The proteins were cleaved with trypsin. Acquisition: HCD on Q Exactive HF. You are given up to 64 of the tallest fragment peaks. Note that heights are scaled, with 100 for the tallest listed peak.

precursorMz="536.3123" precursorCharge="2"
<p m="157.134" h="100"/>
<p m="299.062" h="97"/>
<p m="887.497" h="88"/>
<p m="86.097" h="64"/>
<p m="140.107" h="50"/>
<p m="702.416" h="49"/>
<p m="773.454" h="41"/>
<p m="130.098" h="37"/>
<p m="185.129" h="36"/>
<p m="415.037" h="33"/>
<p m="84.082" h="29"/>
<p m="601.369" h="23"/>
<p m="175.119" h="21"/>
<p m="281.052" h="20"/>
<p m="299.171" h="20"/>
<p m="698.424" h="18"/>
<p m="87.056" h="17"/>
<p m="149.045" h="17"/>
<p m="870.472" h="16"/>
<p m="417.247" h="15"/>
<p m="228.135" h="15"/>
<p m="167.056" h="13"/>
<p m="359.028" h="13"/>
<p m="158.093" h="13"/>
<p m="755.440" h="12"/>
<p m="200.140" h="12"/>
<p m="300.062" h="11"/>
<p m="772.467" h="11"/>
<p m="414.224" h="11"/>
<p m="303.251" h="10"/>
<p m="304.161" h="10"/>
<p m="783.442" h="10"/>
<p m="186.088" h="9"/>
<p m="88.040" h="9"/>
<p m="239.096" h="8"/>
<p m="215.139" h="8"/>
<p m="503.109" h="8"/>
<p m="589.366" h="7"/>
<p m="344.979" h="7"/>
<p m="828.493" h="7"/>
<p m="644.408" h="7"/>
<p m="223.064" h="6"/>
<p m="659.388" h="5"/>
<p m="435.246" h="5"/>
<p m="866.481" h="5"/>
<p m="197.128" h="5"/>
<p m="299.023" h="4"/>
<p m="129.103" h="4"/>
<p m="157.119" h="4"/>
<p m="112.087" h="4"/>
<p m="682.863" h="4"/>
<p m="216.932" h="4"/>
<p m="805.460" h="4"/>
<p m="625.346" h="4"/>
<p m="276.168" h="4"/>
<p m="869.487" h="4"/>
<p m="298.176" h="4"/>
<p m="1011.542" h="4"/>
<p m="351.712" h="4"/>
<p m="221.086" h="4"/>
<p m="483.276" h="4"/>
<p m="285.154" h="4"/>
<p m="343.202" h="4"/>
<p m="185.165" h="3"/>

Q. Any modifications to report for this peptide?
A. Yes, record propionylation on K6.

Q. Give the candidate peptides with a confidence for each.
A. ALNATK(prop)LER (confidence 0.90)

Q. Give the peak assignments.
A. 175.12 (y1) | 304.16 (y2) | 417.25 (y3) | 601.37 (y4) | 702.42 (y5) | 351.71 (y5 2+) | 773.45 (y6) | 887.50 (y7) | 185.13 (b2) | 299.17 (b3) | 158.09 (y1-NH3) | 343.20 (y5-NH3 2+) | 755.44 (y6-H2O) | 869.49 (y7-H2O) | 870.47 (y7-NH3) | 435.25 (y7-H2O 2+) | 157.13 (a2) | 186.09 (int. NA) | 200.14 (int. LN-CO) | 228.14 (int. LN) | 86.10 (immonium L/I) | 87.06 (immonium N) | 112.09 (immonium R-NH3)

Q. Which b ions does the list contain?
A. b2 and b3.

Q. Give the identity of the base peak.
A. m/z 157.134: a2, the first 2 residues (AL), charge 1+, minus CO.

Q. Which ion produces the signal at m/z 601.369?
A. The peak at m/z 601.369 is assigned to y4, which represents the last 4 residues (KLER), charge 1+.

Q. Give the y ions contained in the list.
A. y1, y2, y3, y4, y5, y6 and y7.